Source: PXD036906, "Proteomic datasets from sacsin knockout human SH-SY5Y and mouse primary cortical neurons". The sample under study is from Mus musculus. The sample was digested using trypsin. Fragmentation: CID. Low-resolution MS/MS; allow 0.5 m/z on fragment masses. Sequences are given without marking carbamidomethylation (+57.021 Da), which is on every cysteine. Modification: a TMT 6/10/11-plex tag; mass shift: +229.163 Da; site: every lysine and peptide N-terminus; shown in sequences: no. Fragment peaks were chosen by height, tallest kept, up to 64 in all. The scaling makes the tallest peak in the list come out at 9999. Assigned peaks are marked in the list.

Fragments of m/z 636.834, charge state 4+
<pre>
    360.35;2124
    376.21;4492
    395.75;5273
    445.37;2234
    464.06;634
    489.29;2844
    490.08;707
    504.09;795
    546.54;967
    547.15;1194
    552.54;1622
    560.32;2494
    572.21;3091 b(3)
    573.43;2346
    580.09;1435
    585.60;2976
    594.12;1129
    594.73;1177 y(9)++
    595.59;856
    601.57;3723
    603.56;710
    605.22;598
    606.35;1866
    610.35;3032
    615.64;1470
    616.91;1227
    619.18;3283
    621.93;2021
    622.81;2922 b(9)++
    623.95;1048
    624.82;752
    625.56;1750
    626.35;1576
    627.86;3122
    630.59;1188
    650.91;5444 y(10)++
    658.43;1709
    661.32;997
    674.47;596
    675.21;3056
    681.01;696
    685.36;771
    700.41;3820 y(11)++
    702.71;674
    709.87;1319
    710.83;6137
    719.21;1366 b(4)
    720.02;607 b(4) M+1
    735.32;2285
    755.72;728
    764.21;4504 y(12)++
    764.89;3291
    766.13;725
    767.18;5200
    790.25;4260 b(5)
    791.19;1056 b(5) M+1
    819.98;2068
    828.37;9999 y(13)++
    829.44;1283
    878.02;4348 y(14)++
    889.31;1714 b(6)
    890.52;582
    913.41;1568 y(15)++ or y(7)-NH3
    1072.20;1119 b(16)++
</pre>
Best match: DVQFAVQQVLQEEHFDARR
Assignment confidence: confident
Mods: only the fixed ones
Monoisotopic mass: 2543.3084 Da
Bonds covered: 9 of 18
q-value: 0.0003
Protein: Acylamino-acid-releasing enzyme (Apeh, Q8R146)
Location: 562-580
Stretches of unproven order: D1-Q3, Q11-D16, A17-R19